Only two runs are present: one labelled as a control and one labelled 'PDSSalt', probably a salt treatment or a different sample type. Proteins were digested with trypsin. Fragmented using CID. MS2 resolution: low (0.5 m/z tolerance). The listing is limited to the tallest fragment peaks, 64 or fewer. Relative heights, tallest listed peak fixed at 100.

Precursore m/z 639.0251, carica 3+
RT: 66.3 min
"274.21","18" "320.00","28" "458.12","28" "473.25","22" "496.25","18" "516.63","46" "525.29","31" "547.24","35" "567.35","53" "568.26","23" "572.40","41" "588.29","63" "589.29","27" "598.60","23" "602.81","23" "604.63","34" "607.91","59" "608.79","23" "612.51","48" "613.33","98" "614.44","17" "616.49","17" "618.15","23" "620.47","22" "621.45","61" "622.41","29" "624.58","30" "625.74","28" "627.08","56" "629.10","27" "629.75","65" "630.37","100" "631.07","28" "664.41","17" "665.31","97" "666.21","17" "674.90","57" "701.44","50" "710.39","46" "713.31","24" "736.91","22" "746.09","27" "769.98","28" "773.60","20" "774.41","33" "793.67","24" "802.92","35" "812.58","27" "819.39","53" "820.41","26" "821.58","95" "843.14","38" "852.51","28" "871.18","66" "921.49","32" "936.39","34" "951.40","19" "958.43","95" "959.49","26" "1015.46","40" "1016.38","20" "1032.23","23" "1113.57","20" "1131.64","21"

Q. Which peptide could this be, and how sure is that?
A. {"VLVLAATNTPYALDQAVR": "very high"}

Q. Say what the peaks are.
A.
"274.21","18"[y2] "320.00","28"[?] "458.12","28"[?] "473.25","22"[y4] "496.25","18"[b5] "516.63","46"[y9(2+)] "525.29","31"[?] "547.24","35"[?] "567.35","53"[b6 or y10(2+)] "568.26","23"[?] "572.40","41"[b11(2+)] "588.29","63"[y5] "589.29","27"[y5+i] "598.60","23"[?] "602.81","23"[?] "604.63","34"[?] "607.91","59"[b12(2+)] "608.79","23"[?] "612.51","48"[?] "613.33","98"[?] "614.44","17"[?] "616.49","17"[?] "618.15","23"[?] "620.47","22"[?] "621.45","61"[?] "622.41","29"[?] "624.58","30"[y11(2+)] "625.74","28"[?] "627.08","56"[?] "629.10","27"[?] "629.75","65"[?] "630.37","100"[?] "631.07","28"[?] "664.41","17"[b13(2+)] "665.31","97"[?] "666.21","17"[?] "674.90","57"[y12(2+)] "701.44","50"[y6] "710.39","46"[y13(2+)] "713.31","24"[?] "736.91","22"[?] "746.09","27"[y14(2+)] "769.98","28"[?] "773.60","20"[?] "774.41","33"[?] "793.67","24"[?] "802.92","35"[y15(2+)] "812.58","27"[b16-H2O(2+)] "819.39","53"[?] "820.41","26"[?] "821.58","95"[b16(2+)] "843.14","38"[?] "852.51","28"[?] "871.18","66"[b17(2+)] "921.49","32"[?] "936.39","34"[?] "951.40","19"[?] "958.43","95"[?] "959.49","26"[?] "1015.46","40"[?] "1016.38","20"[?] "1032.23","23"[?] "1113.57","20"[?] "1131.64","21"[?]

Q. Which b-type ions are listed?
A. b5, b11, b12, b13, b16 and b17.

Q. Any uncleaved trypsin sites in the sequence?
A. No.

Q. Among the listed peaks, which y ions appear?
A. y2, y4, y5, y6, y9, y11, y12, y13, y14 and y15.

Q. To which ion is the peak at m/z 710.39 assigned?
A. That peak, m/z 710.39, is y13(2+): the last 13 residues (ATNTPYALDQAVR), charge 2+.